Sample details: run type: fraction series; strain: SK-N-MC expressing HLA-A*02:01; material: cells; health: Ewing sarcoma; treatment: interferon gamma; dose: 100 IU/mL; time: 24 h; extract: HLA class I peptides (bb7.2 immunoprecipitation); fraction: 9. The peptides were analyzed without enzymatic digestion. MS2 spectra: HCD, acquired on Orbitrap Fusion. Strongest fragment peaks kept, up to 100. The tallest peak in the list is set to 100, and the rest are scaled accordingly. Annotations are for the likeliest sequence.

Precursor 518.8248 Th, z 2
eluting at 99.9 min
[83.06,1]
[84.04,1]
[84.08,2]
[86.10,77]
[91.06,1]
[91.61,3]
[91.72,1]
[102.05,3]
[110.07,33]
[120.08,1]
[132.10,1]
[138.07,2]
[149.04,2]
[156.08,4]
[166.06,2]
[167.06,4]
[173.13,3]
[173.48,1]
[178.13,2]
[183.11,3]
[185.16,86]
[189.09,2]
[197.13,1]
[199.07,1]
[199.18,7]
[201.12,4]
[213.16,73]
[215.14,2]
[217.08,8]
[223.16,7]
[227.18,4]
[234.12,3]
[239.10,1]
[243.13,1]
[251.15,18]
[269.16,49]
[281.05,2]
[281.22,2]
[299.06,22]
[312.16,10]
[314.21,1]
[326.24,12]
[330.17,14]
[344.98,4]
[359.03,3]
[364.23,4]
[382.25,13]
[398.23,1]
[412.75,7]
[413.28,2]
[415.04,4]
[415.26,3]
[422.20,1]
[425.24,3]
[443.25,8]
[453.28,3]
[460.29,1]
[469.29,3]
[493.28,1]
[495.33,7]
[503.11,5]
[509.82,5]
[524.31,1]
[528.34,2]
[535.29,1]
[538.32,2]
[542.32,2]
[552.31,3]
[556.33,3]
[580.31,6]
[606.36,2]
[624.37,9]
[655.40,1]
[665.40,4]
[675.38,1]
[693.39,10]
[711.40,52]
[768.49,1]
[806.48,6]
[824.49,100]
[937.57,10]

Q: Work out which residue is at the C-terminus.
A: The residue is leucine or isoleucine (L/I).

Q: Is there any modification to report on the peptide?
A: No, there is none to report.

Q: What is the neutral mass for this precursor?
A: 1035.635 Da, found by subtracting 1.00728 from the m/z and multiplying the difference by 2.

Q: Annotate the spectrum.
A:
132.10 → y1
269.16 → y2
382.25 → y3
495.33 → y4
624.37 → y5
711.40 → y6
824.49 → y7
412.75 → y7(2+)
937.57 → y8
469.29 → y8(2+)
213.16 → b2
326.24 → b3
413.28 → b4
542.32 → b5
655.40 → b6
768.49 → b7
453.28 → b8(2+)
251.15 → y2-18
364.23 → y3-18
606.36 → y5-18
693.39 → y6-18
806.48 → y7-18
460.29 → y8-18(2+)
524.31 → b5-18
185.16 → a2
509.82 → parent-18(2+)
173.13 → int LS-28
183.11 → int LS-18
189.09 → int SE-28
199.07 → int SE-18
199.18 → int LL-28
201.12 → int LS
215.14 → int EI-28
217.08 → int SE
227.18 → int LL
243.13 → int EI
312.16 → int LSE-18
314.21 → int LLS
330.17 → int LSE
443.25 → int LLSE
493.28 → int EILH
84.04 → imm. E-18
86.10 → imm. L/I
102.05 → imm. E
110.07 → imm. H

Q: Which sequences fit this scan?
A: VLLSEILHL
Confidence: 0.99
Next best: n/a

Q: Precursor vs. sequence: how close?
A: From the calculated m/z, 518.8237, an error of +2.1 ppm follows.

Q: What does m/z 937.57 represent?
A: The annotation at m/z 937.57 is y8, which stands for the last 8 residues (LLSEILHL), charge 1+.

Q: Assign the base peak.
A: m/z: 824.49 | Ion: y7 | Description: the last 7 residues (LSEILHL), charge 1+